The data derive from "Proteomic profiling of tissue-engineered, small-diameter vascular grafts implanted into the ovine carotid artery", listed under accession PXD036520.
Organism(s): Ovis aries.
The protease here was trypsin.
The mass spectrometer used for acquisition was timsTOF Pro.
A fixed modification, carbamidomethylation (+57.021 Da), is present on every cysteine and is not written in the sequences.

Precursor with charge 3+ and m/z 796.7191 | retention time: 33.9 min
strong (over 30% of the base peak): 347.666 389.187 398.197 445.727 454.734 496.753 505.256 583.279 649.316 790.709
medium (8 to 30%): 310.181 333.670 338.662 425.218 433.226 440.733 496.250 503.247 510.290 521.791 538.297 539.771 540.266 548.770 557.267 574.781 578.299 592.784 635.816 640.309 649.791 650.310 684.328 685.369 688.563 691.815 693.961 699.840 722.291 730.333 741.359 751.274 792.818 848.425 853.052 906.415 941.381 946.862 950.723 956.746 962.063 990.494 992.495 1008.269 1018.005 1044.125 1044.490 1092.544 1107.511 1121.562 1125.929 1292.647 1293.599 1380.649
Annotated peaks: 310.181 (y2 +YK), 510.290 (y4 +SL), 990.494 (y8), 557.267 (b5), 347.666 (b6++ +H), 398.197 (b7++ +T), 454.734 (b8++ +L), 505.256 (b9++ +T), 548.770 (b10++ +S), 649.316 (b12++ +SN), 699.840 (b13++ +T), 425.218 (b4-NH3), 338.662 (b6-H2O++), 389.187 (b7-H2O++), 445.727 (b8-H2O++), 992.495 (b9-NH3), 496.250 (b9-H2O++), 496.753 (b9-NH3++), 539.771 (b10-H2O++), 540.266 (b10-NH3++), 583.279 (b11-H2O++), 640.309 (b12-H2O++), 1380.649 (b13-H2O), 790.709 (precursor-H2O+++)
Ranked matches: {"ARVDDHTLTSSNTDFAFSLYK": 0.99}
PTMs: none; Molecular formula: C105H158N28O36; Calculated monoisotopic mass: 2387.1394 Da; Precursor mass error: -1.6 ppm; Explained intensity: 56%; Source protein: Serpin domain-containing protein (JEQ12_008022, A0A835ZPL0); Precursor neutral mass: 2387.135 Da; Order taken from the database: A1-D5, S11-N12, D14-F17, S18-L19, Y20-K21